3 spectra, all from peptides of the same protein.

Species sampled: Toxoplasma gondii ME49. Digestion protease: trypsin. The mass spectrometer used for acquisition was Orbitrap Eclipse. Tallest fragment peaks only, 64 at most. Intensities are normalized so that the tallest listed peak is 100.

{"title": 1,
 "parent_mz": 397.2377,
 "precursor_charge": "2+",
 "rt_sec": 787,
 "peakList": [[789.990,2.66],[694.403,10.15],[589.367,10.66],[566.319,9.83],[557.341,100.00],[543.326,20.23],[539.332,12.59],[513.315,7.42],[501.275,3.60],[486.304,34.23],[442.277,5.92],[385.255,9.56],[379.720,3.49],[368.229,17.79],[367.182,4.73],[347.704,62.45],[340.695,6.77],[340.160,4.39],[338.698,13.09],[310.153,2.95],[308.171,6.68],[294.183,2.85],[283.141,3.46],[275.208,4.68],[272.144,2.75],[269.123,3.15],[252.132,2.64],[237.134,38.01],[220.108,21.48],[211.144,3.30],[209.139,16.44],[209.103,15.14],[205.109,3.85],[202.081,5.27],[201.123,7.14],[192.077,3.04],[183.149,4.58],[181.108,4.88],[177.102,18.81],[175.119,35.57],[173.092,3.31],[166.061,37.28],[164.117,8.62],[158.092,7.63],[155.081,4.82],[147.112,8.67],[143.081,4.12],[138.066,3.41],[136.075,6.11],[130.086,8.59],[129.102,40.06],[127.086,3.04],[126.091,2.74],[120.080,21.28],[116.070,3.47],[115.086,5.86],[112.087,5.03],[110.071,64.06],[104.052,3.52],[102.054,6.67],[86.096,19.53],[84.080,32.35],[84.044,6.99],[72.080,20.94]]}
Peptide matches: {"VHATPLR": "confident"}
Matched peaks:
- 72.080: imm V
- 86.096: imm L/I
- 110.071: imm H
- 112.087: imm R-NH3
- 155.081: internal AT-H2O
- 158.092: y1-NH3
- 173.092: internal AT
- 175.119: y1
- 181.108: internal HA-CO
- 183.149: internal PL-CO
- 209.103: internal HA
- 209.139: a2
- 211.144: internal PL
- 237.134: b2
- 308.171: b3
- 310.153: internal HAT
- 338.698: y6-H2O++
- 347.704: y6++
- 368.229: y3-NH3
- 385.255: y3
- 486.304: y4
- 539.332: y5-H2O
- 557.341: y5
- 694.403: y6

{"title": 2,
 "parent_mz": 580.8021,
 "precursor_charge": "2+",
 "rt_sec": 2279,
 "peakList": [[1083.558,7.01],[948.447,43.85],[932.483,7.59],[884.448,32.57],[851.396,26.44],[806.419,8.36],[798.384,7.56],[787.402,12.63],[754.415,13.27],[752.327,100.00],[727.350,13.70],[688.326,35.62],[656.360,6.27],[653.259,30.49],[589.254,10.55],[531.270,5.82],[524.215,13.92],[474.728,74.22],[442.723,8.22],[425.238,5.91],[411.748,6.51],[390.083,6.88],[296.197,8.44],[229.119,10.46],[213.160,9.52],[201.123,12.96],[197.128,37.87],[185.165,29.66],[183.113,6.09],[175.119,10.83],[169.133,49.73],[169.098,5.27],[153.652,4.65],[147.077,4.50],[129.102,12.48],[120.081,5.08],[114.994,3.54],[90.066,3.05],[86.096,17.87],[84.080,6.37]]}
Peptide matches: {"VLPVVESM(ox)DR": "confident"}
Matched peaks:
- 86.096: imm L/I
- 169.133: internal PV-CO
- 175.119: y1
- 185.165: a2
- 197.128: internal PV
- 201.123: internal VE-CO
- 213.160: b2
- 229.119: internal VE
- 296.197: internal PVV
- 425.238: internal PVVE
- 474.728: y8++
- 524.215: y4
- 531.270: y9++
- 653.259: y5
- 688.326: y6-CH4SO
- 752.327: y6
- 787.402: y7-CH4SO
- 851.396: y7
- 884.448: y8-CH4SO
- 948.447: y8

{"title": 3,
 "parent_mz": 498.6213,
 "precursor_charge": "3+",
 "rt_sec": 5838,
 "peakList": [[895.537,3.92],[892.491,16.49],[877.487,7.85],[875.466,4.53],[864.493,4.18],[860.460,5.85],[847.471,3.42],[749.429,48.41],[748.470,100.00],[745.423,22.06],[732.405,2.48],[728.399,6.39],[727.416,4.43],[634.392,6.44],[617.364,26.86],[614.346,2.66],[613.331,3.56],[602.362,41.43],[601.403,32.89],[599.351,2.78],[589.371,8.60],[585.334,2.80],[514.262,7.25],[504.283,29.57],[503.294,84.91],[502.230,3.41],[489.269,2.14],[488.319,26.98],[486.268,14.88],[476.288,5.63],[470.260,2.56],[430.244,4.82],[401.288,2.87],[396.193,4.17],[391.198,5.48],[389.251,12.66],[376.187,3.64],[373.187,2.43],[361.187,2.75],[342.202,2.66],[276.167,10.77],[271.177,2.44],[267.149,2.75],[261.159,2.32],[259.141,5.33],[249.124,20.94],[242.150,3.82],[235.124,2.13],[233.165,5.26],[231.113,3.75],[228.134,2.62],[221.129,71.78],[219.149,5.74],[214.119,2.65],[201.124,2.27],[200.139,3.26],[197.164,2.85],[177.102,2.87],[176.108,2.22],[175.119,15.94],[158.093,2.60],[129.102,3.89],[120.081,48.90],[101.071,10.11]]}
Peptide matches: {"KFDLLQFVNLTR": "confident"}
Matched peaks:
- 101.071: imm Q
- 120.081: imm F
- 158.093: y1-NH3
- 175.119: y1
- 200.139: internal NL-CO
- 214.119: internal VN
- 228.134: internal NL
- 242.150: internal LQ
- 259.141: b2-NH3
- 276.167: b2
- 342.202: internal DLL
- 361.187: internal FVN
- 373.187: b3-H2O
- 376.187: internal FDL
- 389.251: y3
- 391.198: b3
- 430.244: y7-H2O++
- 470.260: internal DLLQ
- 476.288: a4
- 486.268: b4-H2O
- 489.269: internal FDLL
- 503.294: y4
- 504.283: b4
- 585.334: y5-NH3
- 589.371: a5
- 599.351: b5-H2O
- 602.362: y5
- 617.364: b5
- 727.416: b6-H2O
- 728.399: b6-NH3
- 732.405: y6-NH3
- 745.423: b6
- 749.429: y6
- 860.460: y7-NH3
- 864.493: a7
- 875.466: b7-NH3
- 877.487: y7
- 892.491: b7
Probable second peptide in the scan: TFFLSLLR, charge 2, m/z 498.80; its peaks: b2 249.124, b3 396.193, y3 401.288, y4 488.319, y5 601.403, y6 748.470, y7 895.537

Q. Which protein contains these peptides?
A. FMP27 C-terminal domain-containing protein (TGME49_208830, A0A125YUV5).

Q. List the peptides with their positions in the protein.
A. KFDLLQFVNLTR (239-250), VHATPLR (398-404), VLPVVESMDR (419-428).

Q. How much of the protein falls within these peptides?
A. Residue count: 29 covered of 505 total (6%).